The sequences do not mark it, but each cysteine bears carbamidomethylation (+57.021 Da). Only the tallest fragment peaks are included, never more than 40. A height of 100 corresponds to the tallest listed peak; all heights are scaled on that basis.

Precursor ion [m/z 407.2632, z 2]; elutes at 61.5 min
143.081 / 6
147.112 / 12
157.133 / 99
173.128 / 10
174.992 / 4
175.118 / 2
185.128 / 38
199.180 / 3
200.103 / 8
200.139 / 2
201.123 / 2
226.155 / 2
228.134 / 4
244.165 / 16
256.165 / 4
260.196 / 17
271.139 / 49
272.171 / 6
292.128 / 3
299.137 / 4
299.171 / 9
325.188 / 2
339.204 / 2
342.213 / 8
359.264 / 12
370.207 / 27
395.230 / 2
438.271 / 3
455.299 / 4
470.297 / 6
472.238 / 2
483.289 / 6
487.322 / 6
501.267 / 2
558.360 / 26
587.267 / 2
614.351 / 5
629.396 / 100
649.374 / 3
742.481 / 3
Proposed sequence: ALAAQVLK - firm, 99%
Calculated mass: 812.5120 Da; Error: -0.2 ppm; Bond coverage: 7 of 7; Protein: Glutamine amidotransferase (B9G79_01210, A0A1Z3N468); Protein positions: 89-96; Neutral mass: 812.512 Da
Explained peaks:
internal AA: 143.081
y1: 147.112
a2: 157.133
b2: 185.128
internal AQ: 200.103
internal QV-CO: 200.139
internal QV: 228.134
y4²⁺: 244.165
b3: 256.165
y2: 260.196
internal AAQ: 271.139
internal AQV: 299.171
y3: 359.264
internal AAQV: 370.207
y4-NH3: 470.297
y4: 487.322
y5: 558.360
y6: 629.396
y7: 742.481

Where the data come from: The sample: organism: Bdellovibrio bacteriovorus; material: cells; extract: whole cell extract; method: Q Exactive, HCD, 120 min gradient. Digestion of the proteins employed trypsin. Fragmentation type: HCD.